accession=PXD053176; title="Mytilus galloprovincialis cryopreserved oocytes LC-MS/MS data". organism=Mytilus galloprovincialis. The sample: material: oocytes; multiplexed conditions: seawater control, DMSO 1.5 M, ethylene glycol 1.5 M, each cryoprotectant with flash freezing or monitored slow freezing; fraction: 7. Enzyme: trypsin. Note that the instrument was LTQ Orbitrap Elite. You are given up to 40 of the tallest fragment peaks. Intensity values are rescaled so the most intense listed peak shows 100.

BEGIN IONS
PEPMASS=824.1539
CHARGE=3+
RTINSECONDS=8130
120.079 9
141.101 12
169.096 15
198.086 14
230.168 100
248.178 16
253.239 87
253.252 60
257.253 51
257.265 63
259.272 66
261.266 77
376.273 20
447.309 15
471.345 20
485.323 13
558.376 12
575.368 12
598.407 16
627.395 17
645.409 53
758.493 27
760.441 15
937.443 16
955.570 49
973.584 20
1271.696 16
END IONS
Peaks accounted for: cleaved tag at 230.168, y1 at 376.273, y2 at 447.309, b2 at 471.345, b3 at 558.376, y3 at 575.368, b4-H2O at 627.395, b4 at 645.409, b5 at 758.493, y5 at 760.441, b7-H2O at 955.570, b7 at 973.584, y10 at 1271.696
Proposed peptide: K[TMT6plex]ISSIQSIIPALETANQAK[TMT6plex]
Match confidence: 0.95
PTMs: a TMT 6/10/11-plex tag on K1 and a TMT 6/10/11-plex tag on K19
Elemental formula: C104[13C]8H194N26[15N]2O33
Backbone bonds with an ion: 10 of 18
From protein: Chaperonin GroEL (MGAL_10B065034, A0A8B6GSX9)
Protein positions: 248-266